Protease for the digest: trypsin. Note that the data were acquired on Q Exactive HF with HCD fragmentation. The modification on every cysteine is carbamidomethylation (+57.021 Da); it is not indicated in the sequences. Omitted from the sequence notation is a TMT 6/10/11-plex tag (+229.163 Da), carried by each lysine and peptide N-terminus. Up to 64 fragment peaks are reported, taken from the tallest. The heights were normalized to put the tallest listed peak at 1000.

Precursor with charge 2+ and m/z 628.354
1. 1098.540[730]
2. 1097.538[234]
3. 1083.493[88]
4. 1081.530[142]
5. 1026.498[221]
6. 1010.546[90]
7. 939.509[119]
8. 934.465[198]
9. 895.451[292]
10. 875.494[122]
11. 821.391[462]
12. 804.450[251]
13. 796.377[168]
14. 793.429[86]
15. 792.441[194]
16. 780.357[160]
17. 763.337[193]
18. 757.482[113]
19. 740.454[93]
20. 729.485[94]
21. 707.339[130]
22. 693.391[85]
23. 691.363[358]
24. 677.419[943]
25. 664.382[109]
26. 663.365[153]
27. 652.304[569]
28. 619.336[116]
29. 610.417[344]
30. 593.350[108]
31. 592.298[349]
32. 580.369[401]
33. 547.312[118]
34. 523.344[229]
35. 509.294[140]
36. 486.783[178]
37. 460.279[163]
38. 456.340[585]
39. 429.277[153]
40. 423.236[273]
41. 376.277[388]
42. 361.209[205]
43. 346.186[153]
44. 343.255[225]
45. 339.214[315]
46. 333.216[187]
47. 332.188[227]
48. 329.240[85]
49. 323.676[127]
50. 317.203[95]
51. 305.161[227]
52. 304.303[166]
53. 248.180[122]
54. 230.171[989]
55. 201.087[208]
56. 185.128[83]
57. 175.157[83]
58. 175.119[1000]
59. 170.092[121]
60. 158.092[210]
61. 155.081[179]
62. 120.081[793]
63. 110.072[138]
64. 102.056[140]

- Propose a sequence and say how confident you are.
  SYLAQFAAR
Certainty: 0.99

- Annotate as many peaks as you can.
  175.119 = y1, 230.171 = whole tag, 120.081 = imm(F), 332.188 = y6++, 158.092 = y1-NH3, 792.441 = b5, 663.365 = y6, 939.509 = b6, 619.336 = prec-H2O++, 664.382 = b4, 593.350 = b3, 317.203 = b1, 1010.546 = b7
Probable second peptide in the scan: MVSCNIFR, 2+, precursor 628.33. Ions: 460.279 = b2, 547.312 = b3, 707.339 = b4, 796.377 = y6, 821.391 = b5, 895.451 = y7, 934.465 = b6